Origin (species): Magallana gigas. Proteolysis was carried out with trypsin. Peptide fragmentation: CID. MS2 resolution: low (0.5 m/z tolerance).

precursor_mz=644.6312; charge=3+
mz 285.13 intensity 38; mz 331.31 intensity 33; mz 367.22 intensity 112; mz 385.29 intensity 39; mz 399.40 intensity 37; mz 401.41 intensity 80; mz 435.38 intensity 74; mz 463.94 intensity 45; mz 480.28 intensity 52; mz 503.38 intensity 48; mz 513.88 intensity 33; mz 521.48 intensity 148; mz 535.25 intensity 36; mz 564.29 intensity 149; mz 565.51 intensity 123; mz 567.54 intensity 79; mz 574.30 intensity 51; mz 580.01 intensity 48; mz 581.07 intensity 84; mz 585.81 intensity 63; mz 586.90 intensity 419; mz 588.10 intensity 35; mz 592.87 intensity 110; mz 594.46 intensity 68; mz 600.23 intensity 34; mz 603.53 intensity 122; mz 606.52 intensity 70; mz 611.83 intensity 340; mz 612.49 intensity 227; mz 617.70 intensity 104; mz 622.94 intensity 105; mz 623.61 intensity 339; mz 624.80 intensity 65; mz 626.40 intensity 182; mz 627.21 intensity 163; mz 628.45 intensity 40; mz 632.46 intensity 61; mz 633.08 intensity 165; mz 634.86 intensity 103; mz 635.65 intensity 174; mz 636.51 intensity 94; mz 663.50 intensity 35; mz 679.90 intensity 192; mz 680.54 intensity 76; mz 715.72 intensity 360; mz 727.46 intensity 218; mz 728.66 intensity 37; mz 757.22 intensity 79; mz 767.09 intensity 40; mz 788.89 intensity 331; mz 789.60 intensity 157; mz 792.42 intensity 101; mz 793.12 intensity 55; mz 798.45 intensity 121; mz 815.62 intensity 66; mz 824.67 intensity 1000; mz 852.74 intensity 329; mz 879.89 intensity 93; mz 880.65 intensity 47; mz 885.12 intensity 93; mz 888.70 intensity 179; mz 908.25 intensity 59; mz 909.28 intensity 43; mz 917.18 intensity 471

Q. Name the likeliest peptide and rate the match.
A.
1) VGQAM(+15.99)ASTEDKAYEIM(+15.99)R (very strong)

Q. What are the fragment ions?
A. 285.13 b3, 435.38 y3, 503.38 b5, 521.48 y8(2+), 564.29 y4, 574.30 b6, 585.81 y9(2+), 592.87 y15(3+), 603.53 b12(2+), 611.83 y16(3+), 679.90 y11(2+), 715.72 y12(2+), 727.46 y5, 728.66 y5 13C, 788.89 y13(2+), 798.45 y6, 824.67 y14(2+), 888.70 y15(2+), 917.18 y16(2+)

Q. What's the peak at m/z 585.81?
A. Identity of m/z 585.81: y9(2+) - the last 9 residues (EDKAYEIMR), charge 2+.

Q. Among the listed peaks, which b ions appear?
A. b3, b5, b6 and b12.

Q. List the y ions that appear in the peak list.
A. y3, y4, y5, y6, y8, y9, y11, y12, y13, y14, y15 and y16.